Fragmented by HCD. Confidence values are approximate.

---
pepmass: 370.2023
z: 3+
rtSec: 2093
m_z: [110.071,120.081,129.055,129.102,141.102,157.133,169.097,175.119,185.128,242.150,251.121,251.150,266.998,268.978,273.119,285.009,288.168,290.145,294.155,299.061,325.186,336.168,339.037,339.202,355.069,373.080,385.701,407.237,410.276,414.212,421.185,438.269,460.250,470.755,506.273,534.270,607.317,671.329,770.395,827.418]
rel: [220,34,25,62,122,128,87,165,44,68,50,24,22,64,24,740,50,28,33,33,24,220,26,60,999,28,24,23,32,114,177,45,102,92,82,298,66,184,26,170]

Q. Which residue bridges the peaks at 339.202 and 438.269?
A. The peaks are 99.067 apart, matching valine (V) with residue mass 99.068.

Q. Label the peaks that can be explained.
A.
y1	175.119
y2	290.145
y3	421.185
y4	534.270
y5	671.329
y5(2+)	336.168
y6	770.395
y6(2+)	385.701
y7	827.418
y7(2+)	414.212
y8(2+)	470.755
y9(2+)	506.273
b2	169.097
b4	339.202
b5	438.269
b6(2+)	288.168
y2-NH3	273.119
a2	141.102
a5	410.276
int. AI-CO	157.133
int. AI	185.128
int. AIG	242.150
int. HL	251.150
int. GVH	294.155
int. IGVH	407.237
immonium H	110.071

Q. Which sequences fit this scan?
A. {"PAIGVHLMDR": "confident"}

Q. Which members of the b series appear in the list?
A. b2, b4, b5 and b6.